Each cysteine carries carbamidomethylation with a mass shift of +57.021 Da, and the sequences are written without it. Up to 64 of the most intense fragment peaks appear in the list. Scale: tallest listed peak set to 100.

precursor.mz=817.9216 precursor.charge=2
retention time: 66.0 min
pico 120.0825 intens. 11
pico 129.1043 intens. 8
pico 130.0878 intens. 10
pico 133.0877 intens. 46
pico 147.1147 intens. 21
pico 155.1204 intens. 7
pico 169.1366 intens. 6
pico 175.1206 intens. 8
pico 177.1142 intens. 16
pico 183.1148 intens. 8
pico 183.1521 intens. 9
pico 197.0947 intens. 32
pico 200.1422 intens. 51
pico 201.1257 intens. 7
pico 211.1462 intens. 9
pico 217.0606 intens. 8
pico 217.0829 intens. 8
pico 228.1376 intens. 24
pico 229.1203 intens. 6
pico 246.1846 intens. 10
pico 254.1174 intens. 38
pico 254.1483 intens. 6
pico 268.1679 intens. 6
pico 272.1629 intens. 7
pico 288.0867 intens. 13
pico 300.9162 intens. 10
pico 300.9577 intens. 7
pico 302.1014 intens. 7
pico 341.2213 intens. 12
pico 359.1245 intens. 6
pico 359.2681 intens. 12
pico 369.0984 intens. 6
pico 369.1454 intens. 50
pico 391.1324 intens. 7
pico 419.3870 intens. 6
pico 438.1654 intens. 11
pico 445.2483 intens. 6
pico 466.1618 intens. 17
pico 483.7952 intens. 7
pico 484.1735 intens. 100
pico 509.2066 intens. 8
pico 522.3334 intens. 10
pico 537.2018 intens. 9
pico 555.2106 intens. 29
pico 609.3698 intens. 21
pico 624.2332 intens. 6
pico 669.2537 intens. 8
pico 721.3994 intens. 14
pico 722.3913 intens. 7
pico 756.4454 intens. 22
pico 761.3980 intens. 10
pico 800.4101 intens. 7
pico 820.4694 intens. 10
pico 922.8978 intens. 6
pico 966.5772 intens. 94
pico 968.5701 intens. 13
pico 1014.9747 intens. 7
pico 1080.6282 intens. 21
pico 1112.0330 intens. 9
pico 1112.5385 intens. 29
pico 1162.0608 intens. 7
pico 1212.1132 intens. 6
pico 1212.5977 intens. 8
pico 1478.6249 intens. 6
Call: VN(-nh3)GDDANPIFSYLVK
Certainty: 0.75
Measured neutral mass: 1633.829 Da
Identified fragments: y1 at 147.1147; y2 at 246.1846; y3 at 359.2681; y4 at 522.3334; y5 at 609.3698; y6 at 756.4454; y8 at 966.5772; y8++ at 483.7952; y9 at 1080.6282; b2 at 197.0947; b3 at 254.1174; b4 at 369.1454; b5 at 484.1735; b6 at 555.2106; b7 at 669.2537; y1-H2O at 129.1043; y1-NH3 at 130.0878; b5-H2O at 466.1618; b6-H2O at 537.2018; internal PI-CO at 183.1521; internal PI at 211.1462; internal GDD at 288.0867; internal DDA at 302.1014; internal GDDA at 359.1245; internal PIFS at 445.2483; internal PIFSYL at 721.3994; immonium F at 120.0825

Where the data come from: Peptides were produced with trypsin as the protease. The instrument was Q Exactive HF-X, and the fragmentation method was HCD.